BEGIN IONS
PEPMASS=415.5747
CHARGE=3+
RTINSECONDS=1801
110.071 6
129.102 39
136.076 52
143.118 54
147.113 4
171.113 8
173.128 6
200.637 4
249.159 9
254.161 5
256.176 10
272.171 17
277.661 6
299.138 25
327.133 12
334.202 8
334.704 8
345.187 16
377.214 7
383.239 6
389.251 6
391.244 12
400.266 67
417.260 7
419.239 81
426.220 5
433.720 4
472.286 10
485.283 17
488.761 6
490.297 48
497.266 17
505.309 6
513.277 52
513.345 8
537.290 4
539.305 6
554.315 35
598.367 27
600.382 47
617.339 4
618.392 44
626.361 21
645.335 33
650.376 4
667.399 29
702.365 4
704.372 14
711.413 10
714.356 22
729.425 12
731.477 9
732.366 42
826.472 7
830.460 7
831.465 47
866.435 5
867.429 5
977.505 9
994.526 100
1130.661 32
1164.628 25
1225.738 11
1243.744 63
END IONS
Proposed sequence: RVYPESIPRK, very high
Mods: none
Formula: C56H93N17O15
Monoisotopic mass: 1243.7037 Da
Error: -1.2 ppm
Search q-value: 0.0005
Species: Homo sapiens
Neutral mass: 1243.702 Da
Peak labels: 147.113 (y1); 400.266 (y3); 200.637 (y3²⁺); 513.345 (y4); 600.382 (y5); 729.425 (y6); 826.472 (y7); 256.176 (b2); 419.239 (b3); 645.335 (b5); 732.366 (b6); 129.102 (y1-H2O); 383.239 (y3-NH3); 711.413 (y6-H2O); 714.356 (b6-H2O); 391.244 (a3); 617.339 (a5); 704.372 (a6); 136.076 (imm Y)

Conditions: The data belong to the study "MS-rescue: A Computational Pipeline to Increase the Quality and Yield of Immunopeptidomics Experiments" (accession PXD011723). The sample analysed here came from Homo sapiens. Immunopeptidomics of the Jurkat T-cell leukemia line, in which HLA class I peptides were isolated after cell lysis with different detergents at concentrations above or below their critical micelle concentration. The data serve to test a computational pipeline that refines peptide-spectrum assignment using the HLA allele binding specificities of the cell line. Experimental condition: strain: Jurkat; material: cells; health: T-cell acute lymphoblastic leukemia; treatment: lysis with Triton X-100; dose: 0.113% (w/v); detergent concentration: high relative to critical micelle concentration; extract: HLA class I immunoprecipitation (W6/32); fraction: pooled odd fractions. The peptides under study were measured in the absence of a protease digestion step. Recorded on Orbitrap Fusion Lumos.